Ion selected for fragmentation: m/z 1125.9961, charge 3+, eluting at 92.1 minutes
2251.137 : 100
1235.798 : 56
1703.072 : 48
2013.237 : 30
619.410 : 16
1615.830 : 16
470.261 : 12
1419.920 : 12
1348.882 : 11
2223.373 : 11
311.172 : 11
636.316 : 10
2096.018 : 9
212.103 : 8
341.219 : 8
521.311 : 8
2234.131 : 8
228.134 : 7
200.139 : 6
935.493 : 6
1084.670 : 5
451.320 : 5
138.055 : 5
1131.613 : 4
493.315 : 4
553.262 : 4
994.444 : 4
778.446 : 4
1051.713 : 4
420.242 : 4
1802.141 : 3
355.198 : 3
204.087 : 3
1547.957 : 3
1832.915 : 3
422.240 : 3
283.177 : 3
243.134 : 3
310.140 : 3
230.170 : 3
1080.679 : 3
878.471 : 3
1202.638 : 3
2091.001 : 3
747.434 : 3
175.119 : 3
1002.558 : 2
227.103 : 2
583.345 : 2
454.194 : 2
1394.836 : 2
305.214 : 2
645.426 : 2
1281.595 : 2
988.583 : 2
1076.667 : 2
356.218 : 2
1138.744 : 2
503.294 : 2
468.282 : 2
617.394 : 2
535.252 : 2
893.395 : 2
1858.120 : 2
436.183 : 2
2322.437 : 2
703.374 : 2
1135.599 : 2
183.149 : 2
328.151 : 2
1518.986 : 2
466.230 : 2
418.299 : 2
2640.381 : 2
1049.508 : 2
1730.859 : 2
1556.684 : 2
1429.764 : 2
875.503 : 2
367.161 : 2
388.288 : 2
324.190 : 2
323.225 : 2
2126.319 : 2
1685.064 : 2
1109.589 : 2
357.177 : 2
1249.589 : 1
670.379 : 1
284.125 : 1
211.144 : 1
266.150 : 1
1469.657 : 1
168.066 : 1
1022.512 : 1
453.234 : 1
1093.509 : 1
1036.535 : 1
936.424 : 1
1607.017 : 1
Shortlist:
1) NLLEISGPETVPLPNVPSVALPSK[TMTpro]PAK[TMTpro] [99%]
Modifications: a TMTpro tag on K24 and a TMTpro tag on K27 | Theoretical neutral mass: 3374.9674 Da | Precursor error: -0.3 ppm | Backbone bonds with an ion: 19 of 26 | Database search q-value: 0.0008 | Measured neutral mass: 3374.966 Da
Marked peaks:
  1235.798 y6
  1703.072 y11
  2013.237 y14
  619.410 y3
  470.261 b4
  1419.920 y8
  1348.882 y7
  2223.373 y16
  311.172 int. PNV
  212.103 int. PN
  341.219 b3
  521.311 int. PLPNV
  228.134 b2
  200.139 a2
  451.320 y1
  1051.713 y4
  1802.141 y12
  355.198 int. ISGP
  422.240 int. PLPN
  243.134 int. LE
  310.140 int. PET-H2O
  227.103 int. PE
  583.345 b5
  305.214 whole tag
  356.218 int. LLE
  1138.744 y5
  468.282 int. PSVAL
  617.394 int. PSK[TMTpro]
  2322.437 y17
  1135.599 b11-H2O
  183.149 int. PL-CO
  328.151 int. PET
  1518.986 y9
  324.190 b3-NH3
  2126.319 y15
  1685.064 y11-H2O
  670.379 b6
  284.125 int. GPE
  211.144 int. PL
  453.234 b4-NH3
  1036.535 b10-H2O

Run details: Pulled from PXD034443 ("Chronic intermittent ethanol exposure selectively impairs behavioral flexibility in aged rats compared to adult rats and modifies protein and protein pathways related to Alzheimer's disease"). organism=Rattus norvegicus. Experimental condition: material: hippocampus; time: young adult (8 weeks old at start); tmt mix: ethanol gavage and water gavage rats; fraction: 10. The peptides come from proteins digested with trypsin. Measurements were performed with Q Exactive HF as the instrument.